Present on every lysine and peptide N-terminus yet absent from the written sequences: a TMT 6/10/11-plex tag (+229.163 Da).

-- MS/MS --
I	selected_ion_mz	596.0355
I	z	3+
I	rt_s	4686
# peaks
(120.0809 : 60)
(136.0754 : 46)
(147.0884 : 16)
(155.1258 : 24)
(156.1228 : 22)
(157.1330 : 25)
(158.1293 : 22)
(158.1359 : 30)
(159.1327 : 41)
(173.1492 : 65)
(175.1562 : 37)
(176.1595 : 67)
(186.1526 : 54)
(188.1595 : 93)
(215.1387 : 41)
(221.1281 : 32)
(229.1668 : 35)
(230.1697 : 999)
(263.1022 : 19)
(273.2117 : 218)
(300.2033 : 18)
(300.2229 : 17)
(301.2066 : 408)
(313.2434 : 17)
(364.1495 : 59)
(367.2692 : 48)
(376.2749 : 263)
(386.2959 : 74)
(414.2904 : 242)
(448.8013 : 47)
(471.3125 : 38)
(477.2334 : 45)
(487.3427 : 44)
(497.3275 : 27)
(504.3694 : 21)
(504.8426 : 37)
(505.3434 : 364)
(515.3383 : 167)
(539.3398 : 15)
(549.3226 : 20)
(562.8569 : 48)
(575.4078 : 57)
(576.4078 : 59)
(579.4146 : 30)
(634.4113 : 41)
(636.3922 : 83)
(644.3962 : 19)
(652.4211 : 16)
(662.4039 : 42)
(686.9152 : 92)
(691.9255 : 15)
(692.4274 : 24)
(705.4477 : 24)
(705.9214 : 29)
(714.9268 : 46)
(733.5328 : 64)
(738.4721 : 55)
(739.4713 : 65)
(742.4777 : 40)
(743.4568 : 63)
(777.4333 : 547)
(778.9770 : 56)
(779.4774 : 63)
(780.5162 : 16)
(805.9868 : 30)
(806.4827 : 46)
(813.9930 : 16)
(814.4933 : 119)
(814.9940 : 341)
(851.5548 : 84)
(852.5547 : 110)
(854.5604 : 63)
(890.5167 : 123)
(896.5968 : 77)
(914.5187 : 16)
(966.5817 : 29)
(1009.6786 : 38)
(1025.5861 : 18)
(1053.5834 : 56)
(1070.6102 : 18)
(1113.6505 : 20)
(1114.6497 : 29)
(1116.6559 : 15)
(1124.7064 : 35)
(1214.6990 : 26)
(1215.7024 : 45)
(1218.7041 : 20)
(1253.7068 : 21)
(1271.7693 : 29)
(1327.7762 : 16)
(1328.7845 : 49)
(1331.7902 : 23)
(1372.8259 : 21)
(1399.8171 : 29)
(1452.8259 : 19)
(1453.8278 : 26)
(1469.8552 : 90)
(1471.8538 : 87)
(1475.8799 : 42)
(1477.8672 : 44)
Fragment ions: y1 at 376.2749, y2 at 733.5328, y2^2 at 367.2692, y3 at 896.5968, y3^2 at 448.8013, y4 at 1009.6786, y4^2 at 505.3434, y5 at 1124.7064, y5^2 at 562.8569, y6 at 1271.7693, y6^2 at 636.3922, y7 at 1372.8259, y7^2 at 686.9152, y8^2 at 743.4568, b1 at 301.2066, b2 at 414.2904, b3 at 515.3383, b4 at 662.4039, b5 at 777.4333, b6 at 890.5167, b7 at 1053.5834, b8^2 at 705.9214, b3-18 at 497.3275, b4-18 at 644.3962, a1 at 273.2117, a2 at 386.2959, a3 at 487.3427, a4 at 634.4113, a7 at 1025.5861, internal LT at 215.1387, internal FD at 263.1022, internal TFD at 364.1495, internal LTFD at 477.2334, F immonium at 120.0809, Y immonium at 136.0754, intact tag at 230.1697
Peptide call: ALTFDIYKK [0.99]
Elemental formula: C77[13C]12H143N14[15N]3O20 | Theoretical neutral mass: 1785.1009 Da | Precursor error: -9.1 ppm | Bond coverage: 8 of 8 | Taxon: Equus caballus | Residues the ladder does not order: none

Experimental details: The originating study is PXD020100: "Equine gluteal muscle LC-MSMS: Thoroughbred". Sampled organism(s): Equus caballus. Snap-frozen gluteus medius lysed in RIPA with protease inhibitors, FASP trypsin digestion, TMT11 labelling, fractionation, 125 min PepMap RSLC nanoLC, Q Exactive HF-X, top-20 HCD (120k MS1, 45k MS2). Sample details: strain: Thoroughbred; material: gluteus medius muscle; mixed groups: 5 RER-susceptible and 5 control horses in one TMT11 multiplex. The proteins had been digested by trypsin.